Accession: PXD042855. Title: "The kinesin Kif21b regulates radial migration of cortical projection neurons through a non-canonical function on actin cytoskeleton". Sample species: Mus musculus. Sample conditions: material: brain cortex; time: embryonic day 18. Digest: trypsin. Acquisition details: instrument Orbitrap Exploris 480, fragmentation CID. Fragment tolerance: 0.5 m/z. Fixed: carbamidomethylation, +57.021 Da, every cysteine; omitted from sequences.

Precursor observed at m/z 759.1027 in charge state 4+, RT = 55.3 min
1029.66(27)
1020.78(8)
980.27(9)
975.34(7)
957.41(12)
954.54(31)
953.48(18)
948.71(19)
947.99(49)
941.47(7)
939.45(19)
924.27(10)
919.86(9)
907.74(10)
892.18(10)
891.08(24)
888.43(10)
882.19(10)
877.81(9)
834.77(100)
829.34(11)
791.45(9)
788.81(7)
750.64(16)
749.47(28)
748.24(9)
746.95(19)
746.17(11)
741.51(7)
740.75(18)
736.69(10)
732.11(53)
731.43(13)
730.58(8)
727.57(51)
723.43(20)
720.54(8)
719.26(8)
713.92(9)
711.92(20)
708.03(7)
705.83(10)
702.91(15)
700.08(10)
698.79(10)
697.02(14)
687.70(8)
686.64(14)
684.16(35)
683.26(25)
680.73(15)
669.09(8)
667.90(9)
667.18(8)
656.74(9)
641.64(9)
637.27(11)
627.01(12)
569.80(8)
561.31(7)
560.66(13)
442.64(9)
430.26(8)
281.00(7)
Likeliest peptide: TPQNSADCTYNLSSTLTLTSTQYNSHK as its M+1 isotope [possible, 60%] or TPQNSADCTYNLSSTLTLTSTQ(+0.98)YNSHK [unlikely, 10%] or TPQNSADCTYNLSSTLTLTSTQYN(+0.98)SHK [unlikely, 10%] or other [unlikely, 20%]
Measured neutral mass: 3032.382 Da (M+1 peak)
Marked peaks under the best match: 697.02 y12²⁺ | 834.77 y15²⁺ | 891.08 y16²⁺ | 947.99 y17²⁺ | 957.41 b9-H2O | 975.34 b9 | 1029.66 y18²⁺